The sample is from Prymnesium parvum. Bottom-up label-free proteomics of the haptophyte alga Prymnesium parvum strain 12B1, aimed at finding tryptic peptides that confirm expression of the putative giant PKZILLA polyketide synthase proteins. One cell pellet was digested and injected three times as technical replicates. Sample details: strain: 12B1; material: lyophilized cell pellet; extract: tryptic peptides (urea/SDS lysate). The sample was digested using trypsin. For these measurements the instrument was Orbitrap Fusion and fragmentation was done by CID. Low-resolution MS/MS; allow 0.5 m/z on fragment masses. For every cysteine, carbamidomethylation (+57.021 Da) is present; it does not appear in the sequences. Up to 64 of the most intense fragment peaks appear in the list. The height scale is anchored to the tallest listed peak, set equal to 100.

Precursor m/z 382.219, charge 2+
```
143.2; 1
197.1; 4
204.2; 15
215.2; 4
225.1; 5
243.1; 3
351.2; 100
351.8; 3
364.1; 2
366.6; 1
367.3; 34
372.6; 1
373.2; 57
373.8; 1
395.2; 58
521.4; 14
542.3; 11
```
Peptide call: EIGIFGK (very strong)
Modifications: none | Molecular formula: C36H58N8O10 | Backbone bonds with an ion: 3 of 6 | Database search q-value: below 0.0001 | Neutral mass: 762.423 Da | Order not shown by the fragments: E1-I2, G3-I4, G6-K7
Fragment matches: 351.2 y3; 395.2 b4-H2O; 373.2 prec-H2O++; 204.2 y2; 521.4 y5; 542.3 b5-H2O; 225.1 b2-H2O; 215.2 a2; 243.1 b2